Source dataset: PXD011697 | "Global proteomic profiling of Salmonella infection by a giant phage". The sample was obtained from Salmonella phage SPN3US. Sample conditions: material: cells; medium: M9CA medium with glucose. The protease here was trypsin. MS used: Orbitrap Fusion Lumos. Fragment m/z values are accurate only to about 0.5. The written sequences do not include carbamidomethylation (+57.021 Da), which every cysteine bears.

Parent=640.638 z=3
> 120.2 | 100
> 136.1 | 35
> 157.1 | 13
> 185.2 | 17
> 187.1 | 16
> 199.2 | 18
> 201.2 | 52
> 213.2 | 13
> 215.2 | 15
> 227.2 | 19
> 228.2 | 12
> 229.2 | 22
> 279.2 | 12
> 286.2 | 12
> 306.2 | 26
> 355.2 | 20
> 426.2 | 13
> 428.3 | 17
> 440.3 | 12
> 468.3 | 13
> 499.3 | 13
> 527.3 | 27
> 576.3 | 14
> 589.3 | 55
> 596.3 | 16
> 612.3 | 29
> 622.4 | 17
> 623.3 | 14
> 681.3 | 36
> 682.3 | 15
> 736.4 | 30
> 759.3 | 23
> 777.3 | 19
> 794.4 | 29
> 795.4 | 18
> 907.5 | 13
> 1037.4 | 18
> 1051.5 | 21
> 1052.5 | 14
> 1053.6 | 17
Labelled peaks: imm(F) = 120.2, imm(Y) = 136.1, a2+ = 157.1, b2+ = 185.2, b5+ = 499.3, y6+ = 589.3, b6+ = 612.3, y7+ = 736.4, b7+ = 759.3, b9+ = 1037.4
Top candidate: SPPGCLFYDFFGGNTLK (very likely)
Theoretical neutral mass: 1918.8924 Da | Intensity explained: 37% | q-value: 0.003 | Precursor neutral mass: 1918.892 Da | Stretches of unproven order: S1-P2, P3-C5, Y8-D9, G12-K17